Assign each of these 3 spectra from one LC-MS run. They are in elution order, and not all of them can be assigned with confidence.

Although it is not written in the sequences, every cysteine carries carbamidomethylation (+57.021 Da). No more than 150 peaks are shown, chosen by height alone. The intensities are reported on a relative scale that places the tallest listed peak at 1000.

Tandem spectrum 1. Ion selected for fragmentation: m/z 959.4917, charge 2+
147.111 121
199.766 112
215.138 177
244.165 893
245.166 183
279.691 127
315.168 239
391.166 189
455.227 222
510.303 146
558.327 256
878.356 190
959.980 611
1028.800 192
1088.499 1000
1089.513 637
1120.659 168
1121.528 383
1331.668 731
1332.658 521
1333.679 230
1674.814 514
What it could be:
* NSLTGLPIGGGKGGSDFDPK at M+1: 90%
Modifications: none; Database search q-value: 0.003; Taxon: Pseudoramibacter alactolyticus; Order not fixed by the main ion series: N1-L3, T4-L6, P7-I8, G9-D18
Peak labels:
mz,ion
147.111,y(1)
215.138,LT internal
244.165,y(2)
245.166,y(2) isotope
315.168,b(3)
455.227,b(5)-H2O
510.303,PIGGGK internal
1121.528,y(12)
1331.668,y(14)

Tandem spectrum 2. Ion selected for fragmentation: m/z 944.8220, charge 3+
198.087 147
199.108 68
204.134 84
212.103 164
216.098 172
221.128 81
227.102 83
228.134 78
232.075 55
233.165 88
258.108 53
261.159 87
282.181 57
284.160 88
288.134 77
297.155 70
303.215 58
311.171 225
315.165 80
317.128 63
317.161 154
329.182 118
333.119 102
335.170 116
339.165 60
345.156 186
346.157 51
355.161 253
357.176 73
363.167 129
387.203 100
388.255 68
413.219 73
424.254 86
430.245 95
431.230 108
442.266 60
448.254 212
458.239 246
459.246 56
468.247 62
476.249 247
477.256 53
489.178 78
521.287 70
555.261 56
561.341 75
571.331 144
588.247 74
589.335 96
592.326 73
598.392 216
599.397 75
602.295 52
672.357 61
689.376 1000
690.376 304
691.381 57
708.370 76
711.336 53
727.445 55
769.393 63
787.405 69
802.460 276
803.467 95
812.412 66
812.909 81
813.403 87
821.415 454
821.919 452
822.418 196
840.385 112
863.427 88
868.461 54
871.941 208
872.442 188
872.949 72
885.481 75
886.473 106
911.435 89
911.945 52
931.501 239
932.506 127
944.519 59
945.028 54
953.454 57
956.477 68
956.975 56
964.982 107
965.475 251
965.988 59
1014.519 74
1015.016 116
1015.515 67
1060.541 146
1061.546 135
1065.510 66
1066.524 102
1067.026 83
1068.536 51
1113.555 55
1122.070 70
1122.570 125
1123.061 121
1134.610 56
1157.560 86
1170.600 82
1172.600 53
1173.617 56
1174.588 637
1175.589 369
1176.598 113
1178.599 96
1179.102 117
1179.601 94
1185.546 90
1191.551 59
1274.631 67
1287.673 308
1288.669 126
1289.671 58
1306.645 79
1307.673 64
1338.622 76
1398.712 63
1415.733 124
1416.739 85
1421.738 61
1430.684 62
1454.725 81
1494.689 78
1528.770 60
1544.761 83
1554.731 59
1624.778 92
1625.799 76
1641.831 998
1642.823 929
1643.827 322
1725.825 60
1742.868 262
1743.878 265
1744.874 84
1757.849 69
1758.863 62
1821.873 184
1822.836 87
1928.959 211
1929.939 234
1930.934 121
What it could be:
* GGTFLLNTVWTPEQINEELPASMKR at M+1: 99%
Modifications: none; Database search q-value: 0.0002; Taxon: Pseudoramibacter alactolyticus; Order not fixed by the main ion series: G1-T3, N7-T8, S22-M23, K24-R25
Peak labels:
mz,ion
198.087,b(3)-H2O
199.108,TP internal
216.098,b(3)
227.102,PE internal
228.134,LN internal
233.165,FL-CO internal
258.108,EQ internal
261.159,FL internal
282.181,LPA internal
288.134,WT internal
297.155,NTV-H2O internal
303.215,y(2)
311.171,LNT-H2O internal
315.165,NTV internal
329.182,LNT internal
335.170,a(4)
339.165,INE-H2O internal
345.156,b(4)-H2O
346.157,b(4)-H2O isotope
355.161,PEQ internal
357.176,INE internal
363.167,b(4)
387.203,TVW internal
442.266,LLNT internal
448.254,a(5)
458.239,b(5)-H2O
459.246,b(5)-H2O isotope
468.247,PEQI internal
476.249,b(5)
477.256,b(5) isotope
521.287,y(4)
561.341,a(6)
571.331,b(6)-H2O
589.335,b(6)
592.326,y(5)
672.357,y(6)-NH3
689.376,y(6)
690.376,y(6) isotope
691.381,y(6) 2nd isotope
708.370,y(12) 2+
787.405,b(8)-NH3
802.460,y(7)
803.467,y(7) isotope
812.412,y(14)-H2O 2+
812.909,y(14)-NH3 2+
813.403,y(14)-NH3 2+ isotope
821.415,y(14) 2+
821.919,y(14) 2+ isotope
822.418,y(14) 2+ 2nd isotope
863.427,y(15)-NH3 2+
871.941,y(15) 2+
872.442,y(15) 2+ isotope
872.949,y(15) 2+ 2nd isotope
885.481,b(9)-H2O
886.473,b(9)-NH3
931.501,y(8)
932.506,y(8) isotope
956.477,y(16)-NH3 2+
956.975,y(16)-NH3 2+ isotope
964.982,y(16) 2+
965.475,y(16) 2+ isotope
1014.519,y(17) 2+
1015.016,y(17) 2+ isotope
1015.515,y(17) 2+ 2nd isotope
1060.541,y(9)
1061.546,y(9) isotope
1113.555,y(19)-NH3 2+
1122.070,y(19) 2+
1122.570,y(19) 2+ isotope
1157.560,y(10)-NH3
1172.600,b(11)-H2O
1174.588,y(10)
1175.589,y(10) isotope
1176.598,y(10) 2nd isotope
1178.599,y(20) 2+
1179.102,y(20) 2+ isotope
1179.601,y(20) 2+ 2nd isotope
1287.673,b(12)
1288.669,b(12) isotope
1289.671,b(12) 2nd isotope
1398.712,b(13)-H2O
1415.733,y(12)
1416.739,y(12) isotope
1544.761,b(14)
1641.831,y(14)
1642.823,y(14) isotope
1643.827,y(14) 2nd isotope
1742.868,y(15)
1743.878,y(15) isotope
1744.874,y(15) 2nd isotope
1928.959,y(16)

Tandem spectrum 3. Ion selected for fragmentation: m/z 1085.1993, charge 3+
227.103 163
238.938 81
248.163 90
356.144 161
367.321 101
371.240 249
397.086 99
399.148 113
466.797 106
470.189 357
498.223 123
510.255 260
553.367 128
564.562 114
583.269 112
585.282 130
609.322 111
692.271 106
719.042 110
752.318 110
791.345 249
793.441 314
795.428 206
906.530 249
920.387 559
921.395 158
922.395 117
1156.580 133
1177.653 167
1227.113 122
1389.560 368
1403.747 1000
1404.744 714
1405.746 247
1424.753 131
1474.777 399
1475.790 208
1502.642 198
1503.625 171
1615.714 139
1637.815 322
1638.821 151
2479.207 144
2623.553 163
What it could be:
* IMGDGAM[+15.9949]VEPEENILYAPEDGVIALVFDTK at M+1: 55%
* IM[+15.9949]GDGAMVEPEENILYAPEDGVIALVFDTK at M+1: 35%
The fragments leave the site open.
Taxon: Pseudoramibacter alactolyticus
Peak labels, assuming the first:
mz,ion
227.103,EP internal
248.163,y(2)
356.144,EPE internal
399.148,PEDG internal
470.189,PEEN internal
510.255,y(4)
583.269,PEENI internal
609.322,y(5)
692.271,b(7)
791.345,b(8)
793.441,y(7)
906.530,y(8)
920.387,b(9)
921.395,b(9) isotope
922.395,b(9) 2nd isotope
1177.653,y(11)
1389.560,b(13)
1403.747,y(13)
1404.744,y(13) isotope
1405.746,y(13) 2nd isotope
1474.777,y(14)
1475.790,y(14) isotope
1502.642,b(14)
1615.714,b(15)
1637.815,y(15)
1638.821,y(15) isotope

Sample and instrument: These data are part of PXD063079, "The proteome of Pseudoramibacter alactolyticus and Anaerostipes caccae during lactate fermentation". The study covers Anaerostipes caccae and Pseudoramibacter alactolyticus. Sample details: material: cells; time: mid-exponential phase. Peptides were produced with trypsin as the protease. The peptide ions were fragmented by HCD; the mass spectrometer was Q Exactive.